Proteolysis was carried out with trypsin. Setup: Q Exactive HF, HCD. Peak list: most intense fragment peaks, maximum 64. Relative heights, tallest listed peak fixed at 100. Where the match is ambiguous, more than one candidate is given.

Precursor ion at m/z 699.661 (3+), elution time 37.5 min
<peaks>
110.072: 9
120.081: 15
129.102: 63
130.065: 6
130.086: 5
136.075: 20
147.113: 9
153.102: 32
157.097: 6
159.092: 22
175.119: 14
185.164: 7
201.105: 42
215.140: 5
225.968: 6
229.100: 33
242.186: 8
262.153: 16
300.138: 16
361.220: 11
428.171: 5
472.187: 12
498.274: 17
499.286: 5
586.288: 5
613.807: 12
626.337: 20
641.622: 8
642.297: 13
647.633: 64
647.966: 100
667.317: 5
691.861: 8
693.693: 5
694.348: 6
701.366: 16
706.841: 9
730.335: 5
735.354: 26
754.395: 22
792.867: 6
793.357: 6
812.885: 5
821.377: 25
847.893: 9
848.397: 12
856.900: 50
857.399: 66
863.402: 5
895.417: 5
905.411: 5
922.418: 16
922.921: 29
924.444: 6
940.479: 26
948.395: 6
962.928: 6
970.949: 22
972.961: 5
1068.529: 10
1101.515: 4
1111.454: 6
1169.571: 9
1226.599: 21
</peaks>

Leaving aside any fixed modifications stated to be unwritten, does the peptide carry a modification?
None.

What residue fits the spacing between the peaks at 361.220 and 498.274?
Gap of 137.054 observed, consistent with residue mass 137.059 for histidine (H).

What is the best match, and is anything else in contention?
GVPMAGDGWGTQWQQHVSR (prob. 0.99)

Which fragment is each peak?
y1 (175.12); y2 (262.15); y3 (361.22); y4 (498.27); y5 (626.34); y6 (754.40); y7 (940.48); y8 (1068.53); y9 (1169.57); y10 (1226.60); y10 2+ (613.81); y11 2+ (706.84); y12 2+ (735.35); y13 2+ (792.87); y14 2+ (821.38); y15 2+ (856.90); y16 2+ (922.42); y17 2+ (970.95); y17 3+ (647.63); b2 (157.10); y15-H2O 2+ (847.89); y15-NH3 2+ (848.40); a2 (129.10); PM-CO internal (201.11); PM internal (229.10); PMA internal (300.14); PMAGD internal (472.19); imm H (110.07); imm W (159.09); y17 3+ M+1 (647.97); y15 2+ M+1 (857.40); y16 2+ M+1 (922.92)